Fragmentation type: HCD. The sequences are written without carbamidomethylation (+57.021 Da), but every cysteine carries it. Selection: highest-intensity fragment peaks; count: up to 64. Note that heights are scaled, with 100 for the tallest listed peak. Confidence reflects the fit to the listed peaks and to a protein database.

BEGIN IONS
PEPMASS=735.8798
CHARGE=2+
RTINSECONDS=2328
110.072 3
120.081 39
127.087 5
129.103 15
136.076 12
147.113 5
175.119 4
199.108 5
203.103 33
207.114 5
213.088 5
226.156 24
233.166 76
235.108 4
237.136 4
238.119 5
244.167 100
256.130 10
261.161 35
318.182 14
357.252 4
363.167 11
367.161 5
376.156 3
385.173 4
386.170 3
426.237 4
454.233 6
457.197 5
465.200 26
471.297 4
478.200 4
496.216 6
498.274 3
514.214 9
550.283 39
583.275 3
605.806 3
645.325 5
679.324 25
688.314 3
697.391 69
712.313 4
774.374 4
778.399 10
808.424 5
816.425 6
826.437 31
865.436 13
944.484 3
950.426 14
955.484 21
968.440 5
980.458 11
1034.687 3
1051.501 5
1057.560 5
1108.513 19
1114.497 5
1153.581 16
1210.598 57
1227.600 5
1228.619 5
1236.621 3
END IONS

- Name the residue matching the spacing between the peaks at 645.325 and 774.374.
  Measured gap 129.049 versus residue mass 129.043: a match to glutamate (E).

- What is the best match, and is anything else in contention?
  IFGPTEEPQ[+0.9840]NIPK
P(correct): 90%
Alternative assignments: IFGPTEEPQN[+0.9840]IPK 5%

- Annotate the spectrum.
  120.081,imm(F)
129.103,y1-H2O
147.113,y1
199.108,internal-PT
226.156,y2-H2O
233.166,a2
238.119,internal-GPT-H2O
244.167,y2
256.130,internal-GPT
261.161,b2
318.182,b3
357.252,y3
385.173,internal-GPTE
454.233,internal-PQ[+0.9840]NI
457.197,internal-PTEE
471.297,y4
498.274,b5-H2O
605.806,y11^2
645.325,b6
697.391,y6
774.374,b7
808.424,y7-H2O
826.437,y7
955.484,y8
1114.497,b10
1153.581,y10
1210.598,y11
1227.600,b11

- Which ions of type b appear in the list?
  b2, b3, b6, b7, b10 and b11.

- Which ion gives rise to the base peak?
  Ion y2 is the peak at m/z 244.167: the last 2 residues (PK), charge 1+.

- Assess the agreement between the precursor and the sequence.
  The theoretical value, m/z 735.8774, yields a relative error of +3.3 ppm.